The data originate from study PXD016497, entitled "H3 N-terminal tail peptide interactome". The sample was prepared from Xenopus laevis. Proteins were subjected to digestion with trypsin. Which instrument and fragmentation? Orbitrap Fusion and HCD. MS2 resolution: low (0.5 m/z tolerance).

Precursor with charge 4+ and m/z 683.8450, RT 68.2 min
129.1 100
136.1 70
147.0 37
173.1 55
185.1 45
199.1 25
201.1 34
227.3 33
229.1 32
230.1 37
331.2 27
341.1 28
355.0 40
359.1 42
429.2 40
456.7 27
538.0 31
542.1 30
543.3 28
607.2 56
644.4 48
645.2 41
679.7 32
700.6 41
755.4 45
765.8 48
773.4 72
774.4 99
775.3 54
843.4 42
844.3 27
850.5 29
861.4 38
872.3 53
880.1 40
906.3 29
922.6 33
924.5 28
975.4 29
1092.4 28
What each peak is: 147.0 y1, 331.2 y3, 644.4 y12++, 700.6 y13++, 765.8 y14++, 880.1 y16++, 542.1 b5, 774.4 b7, 861.4 b8, 843.4 b8-H2O, 229.1 a2, 129.1 y1-H2O or b2++, 679.7 p-H2O++++, 136.1 imm Y, 775.3 b7 13C, 844.3 b8-H2O 13C
Match: KQLGDCESITQEIVGSAHVENYALK (99%)
PTMs: none | Calculated monoisotopic mass: 2731.3487 Da | Mass error: +0.8 ppm | Explained intensity: 46% | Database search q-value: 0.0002 | Protein's organism: Xenopus laevis | Neutral mass: 2731.351 Da